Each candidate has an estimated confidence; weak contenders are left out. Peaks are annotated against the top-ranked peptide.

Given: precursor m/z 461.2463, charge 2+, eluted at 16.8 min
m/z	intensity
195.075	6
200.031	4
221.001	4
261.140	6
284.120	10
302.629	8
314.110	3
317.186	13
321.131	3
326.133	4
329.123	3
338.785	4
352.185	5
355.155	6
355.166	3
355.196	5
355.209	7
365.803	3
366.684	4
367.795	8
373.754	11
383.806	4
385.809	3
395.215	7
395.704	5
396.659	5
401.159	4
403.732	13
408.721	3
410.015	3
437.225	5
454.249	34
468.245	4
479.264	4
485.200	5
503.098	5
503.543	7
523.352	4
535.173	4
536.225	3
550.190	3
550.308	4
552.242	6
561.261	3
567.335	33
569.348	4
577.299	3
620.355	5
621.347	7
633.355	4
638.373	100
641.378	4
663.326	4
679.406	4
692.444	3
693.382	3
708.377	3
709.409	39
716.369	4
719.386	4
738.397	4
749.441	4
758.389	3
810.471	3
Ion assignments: y4 (454.249), y5 +L (567.335), y6 +A (638.373), y7 +A (709.409), y7²⁺ (355.209), y8²⁺ +P (403.732), b3 +DPA (284.120), b4 +A (355.166), b5 +L (468.245), y4-NH3 (437.225), y5-NH3 (550.308), y6-NH3 (621.347), y8-NH3²⁺ (395.215), b2-H2O (195.075)
Match: DPAALHAAR
Estimated confidence: 99%
Could also be: none close
Modifications: none | Monoisotopic mass: 920.4828 Da | Precursor error: -5.2 ppm | Intensity explained: 55% | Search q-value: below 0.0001 | Organism: Caulobacter vibrioides | Observed mass: 920.478 Da

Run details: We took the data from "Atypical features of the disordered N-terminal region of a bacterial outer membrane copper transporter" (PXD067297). The specimen is from Caulobacter vibrioides NA1000. Recorded for this sample: strain: NA1000; medium: PYE. Enzyme used for proteolysis: trypsin. The peptides were measured on timsTOF Pro.